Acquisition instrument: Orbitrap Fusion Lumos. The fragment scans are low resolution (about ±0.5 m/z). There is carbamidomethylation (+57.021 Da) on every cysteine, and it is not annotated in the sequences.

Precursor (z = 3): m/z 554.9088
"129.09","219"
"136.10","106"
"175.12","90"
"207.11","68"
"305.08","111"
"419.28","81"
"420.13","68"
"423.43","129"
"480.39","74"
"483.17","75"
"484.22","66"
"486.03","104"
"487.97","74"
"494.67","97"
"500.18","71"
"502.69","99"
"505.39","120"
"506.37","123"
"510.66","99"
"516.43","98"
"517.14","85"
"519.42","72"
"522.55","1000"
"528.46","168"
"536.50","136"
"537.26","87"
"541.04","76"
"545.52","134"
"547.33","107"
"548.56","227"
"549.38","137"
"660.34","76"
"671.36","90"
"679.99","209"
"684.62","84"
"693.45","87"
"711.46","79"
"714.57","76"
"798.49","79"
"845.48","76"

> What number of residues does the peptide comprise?
Its length is 14 residues.

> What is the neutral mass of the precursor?
1661.705 Da, the result of (m/z minus 1.00728) times 3.

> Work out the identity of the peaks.
ion	m/z
p-H3PO4+++	522.55
y12++	679.99
y7++	423.43
b2+	305.08
y4+	547.33
y1+	175.12
b4+	517.14
y3+	419.28
y13-H3PO4++	714.57
y5+	660.34
y7+	845.48
y8++	487.97
b2-H3PO4+	207.11

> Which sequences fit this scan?
HS[+79.9663]PDTAEGQLKEDR
Estimated confidence: 0.99